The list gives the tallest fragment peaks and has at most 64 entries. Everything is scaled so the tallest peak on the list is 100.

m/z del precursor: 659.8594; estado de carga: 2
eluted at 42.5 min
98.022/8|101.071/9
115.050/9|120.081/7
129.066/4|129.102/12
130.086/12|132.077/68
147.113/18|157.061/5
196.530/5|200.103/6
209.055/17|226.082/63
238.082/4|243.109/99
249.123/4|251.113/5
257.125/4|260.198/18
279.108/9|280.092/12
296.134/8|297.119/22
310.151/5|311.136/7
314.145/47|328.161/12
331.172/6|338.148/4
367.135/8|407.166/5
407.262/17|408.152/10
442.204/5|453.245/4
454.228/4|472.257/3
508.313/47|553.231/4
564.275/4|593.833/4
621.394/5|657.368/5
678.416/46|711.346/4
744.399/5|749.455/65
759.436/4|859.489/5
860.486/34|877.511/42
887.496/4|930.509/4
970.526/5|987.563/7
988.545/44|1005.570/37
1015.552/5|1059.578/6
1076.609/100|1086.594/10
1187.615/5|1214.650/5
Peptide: NQAQQAGITFLK (0.99)
Modified residues: none
Formula: C58H95N17O18
Calculated monoisotopic mass: 1317.7041 Da
Intensity explained: 76%
From protein: FAD dependent oxidoreductase domain-containing protein (SMACR_02862, A0A8S8ZS38)
Position in protein: 109-120
Specificity: one end was not made by the enzyme
Order not shown by the fragments: N1-Q2
Fragment matches:
147.113  y1 +K
260.198  y2 +L
407.262  y3 +F
508.313  y4 +T
621.394  y5 +I
678.416  y6 +G
749.455  y7 +A
877.511  y8 +Q
1005.570  y9 +Q
1076.609  y10 +A
243.109  b2 +NQ
314.145  b3 +A
442.204  b4 +Q
129.102  y1-H2O
130.086  y1-NH3
860.486  y8-NH3
987.563  y9-H2O
988.545  y9-NH3
1059.578  y10-NH3
593.833  y11-H2O 2+
226.082  b2-NH3
296.134  b3-H2O
297.119  b3-NH3
553.231  b5-NH3
129.066  int. AG
200.103  int. QA
249.123  int. TF
257.125  int. QQ
328.161  int. QAQ
101.071  imm Q
120.081  imm F

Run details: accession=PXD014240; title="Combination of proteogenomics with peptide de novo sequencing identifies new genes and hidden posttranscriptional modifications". Source species: Sordaria macrospora. Recorded for this sample: strain: R19027 (wild type); genotype: wild type; genome: PRJNA391581; material: mycelium; time: 7 days; medium: BMM liquid medium; method: trypsin digestion, pH 8. Protease used: trypsin.